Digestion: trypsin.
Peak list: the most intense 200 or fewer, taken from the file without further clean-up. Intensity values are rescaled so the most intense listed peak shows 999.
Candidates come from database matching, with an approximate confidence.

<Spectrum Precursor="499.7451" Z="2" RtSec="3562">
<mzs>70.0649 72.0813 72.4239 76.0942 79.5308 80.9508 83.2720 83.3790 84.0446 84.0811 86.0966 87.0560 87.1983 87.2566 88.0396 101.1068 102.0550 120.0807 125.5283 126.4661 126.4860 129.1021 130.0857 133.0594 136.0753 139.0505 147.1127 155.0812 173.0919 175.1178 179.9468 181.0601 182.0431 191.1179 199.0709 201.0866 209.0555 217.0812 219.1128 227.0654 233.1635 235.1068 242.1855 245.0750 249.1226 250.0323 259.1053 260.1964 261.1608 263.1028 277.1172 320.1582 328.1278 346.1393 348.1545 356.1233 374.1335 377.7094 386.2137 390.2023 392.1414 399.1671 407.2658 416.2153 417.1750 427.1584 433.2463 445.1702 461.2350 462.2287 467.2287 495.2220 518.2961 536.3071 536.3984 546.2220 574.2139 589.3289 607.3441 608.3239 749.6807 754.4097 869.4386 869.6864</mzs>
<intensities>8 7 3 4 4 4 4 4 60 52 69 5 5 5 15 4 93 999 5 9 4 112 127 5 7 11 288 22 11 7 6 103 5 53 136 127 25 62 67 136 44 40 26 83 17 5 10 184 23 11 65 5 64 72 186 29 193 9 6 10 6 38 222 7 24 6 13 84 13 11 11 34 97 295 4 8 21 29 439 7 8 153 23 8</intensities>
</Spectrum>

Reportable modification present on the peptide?
No, nothing to report.

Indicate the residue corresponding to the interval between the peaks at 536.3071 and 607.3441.
The residue matching the gap of 71.0370 is alanine (A), residue mass 71.0371.

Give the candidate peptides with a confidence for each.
{"EDFAEFLK": "99%"}

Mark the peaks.
147.1127 -> y1+; 260.1964 -> y2+; 407.2658 -> y3+; 536.3071 -> y4+; 607.3441 -> y5+; 754.4097 -> y6+; 377.7094 -> y6++; 869.4386 -> y7+; 245.0750 -> b2+; 392.1414 -> b3+; 129.1021 -> y1-H2O+; 130.0857 -> y1-NH3+; 242.1855 -> y2-H2O+; 518.2961 -> y4-H2O+; 589.3289 -> y5-H2O+; 227.0654 -> b2-H2O+; 374.1335 -> b3-H2O+; 445.1702 -> b4-H2O+; 574.2139 -> b5-H2O+; 102.0550 -> a1+; 217.0812 -> a2+; 173.0919 -> internal AE-CO; 191.1179 -> internal FA-CO; 201.0866 -> internal AE; 219.1128 -> internal FA; 233.1635 -> internal FL-CO; 235.1068 -> internal DF-CO; 249.1226 -> internal EF-CO; 259.1053 -> internal EF-H2O; 261.1608 -> internal FL; 263.1028 -> internal DF; 277.1172 -> internal EF; 348.1545 -> internal FAE; 390.2023 -> internal EFL; 461.2350 -> internal AEFL; 495.2220 -> internal FAEF; 84.0446 -> immonium E-H2O; 84.0811 -> immonium K-NH3; 86.0966 -> immonium L/I; 88.0396 -> immonium D; 101.1068 -> immonium K; 120.0807 -> immonium F